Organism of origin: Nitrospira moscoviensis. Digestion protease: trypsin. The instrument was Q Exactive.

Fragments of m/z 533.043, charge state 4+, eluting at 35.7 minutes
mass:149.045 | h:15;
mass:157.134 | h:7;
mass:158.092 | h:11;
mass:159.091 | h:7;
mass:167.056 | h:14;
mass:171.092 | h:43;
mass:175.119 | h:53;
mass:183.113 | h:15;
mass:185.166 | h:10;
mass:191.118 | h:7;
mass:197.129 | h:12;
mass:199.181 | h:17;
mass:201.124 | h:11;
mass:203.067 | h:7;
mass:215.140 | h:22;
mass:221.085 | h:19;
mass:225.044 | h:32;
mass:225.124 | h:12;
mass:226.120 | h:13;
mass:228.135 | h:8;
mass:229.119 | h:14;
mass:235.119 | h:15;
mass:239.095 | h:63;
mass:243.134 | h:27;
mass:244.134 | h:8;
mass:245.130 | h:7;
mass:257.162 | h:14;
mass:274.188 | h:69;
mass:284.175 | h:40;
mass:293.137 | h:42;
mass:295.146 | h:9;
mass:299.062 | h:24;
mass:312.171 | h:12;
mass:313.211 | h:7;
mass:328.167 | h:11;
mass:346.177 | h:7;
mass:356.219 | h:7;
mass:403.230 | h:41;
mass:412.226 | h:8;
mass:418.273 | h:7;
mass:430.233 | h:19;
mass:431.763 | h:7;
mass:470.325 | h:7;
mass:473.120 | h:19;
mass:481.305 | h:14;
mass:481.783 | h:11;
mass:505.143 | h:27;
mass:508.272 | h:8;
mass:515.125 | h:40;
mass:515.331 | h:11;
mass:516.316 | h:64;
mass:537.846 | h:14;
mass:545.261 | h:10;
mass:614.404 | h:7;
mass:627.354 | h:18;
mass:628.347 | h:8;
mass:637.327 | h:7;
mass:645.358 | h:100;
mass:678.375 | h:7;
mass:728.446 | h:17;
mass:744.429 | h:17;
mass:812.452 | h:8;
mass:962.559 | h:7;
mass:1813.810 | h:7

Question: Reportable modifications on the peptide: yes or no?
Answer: Nope.

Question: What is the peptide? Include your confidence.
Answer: SDKVDDKELLELVELEVR (0.99)

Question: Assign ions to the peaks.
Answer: 158.092 = y_1-NH3, 175.119 = y_1, 203.067 = b_2, 257.162 = y_2-NH3, 274.188 = y_2, 356.219 = int ELL, 403.230 = y_3, 412.226 = b_4-H2O, 430.233 = b_4, 516.316 = y_4, 545.261 = b_5, 627.354 = y_5-H2O, 645.358 = y_5, 744.429 = y_6
Likely interfering peptide: RREPPLLVILDGVEDPHNVGAVLR (5+, m/z 533.71): 313.211 = b_2, 515.331 = y_5, 614.404 = y_6, 728.446 = y_7, 962.559 = y_9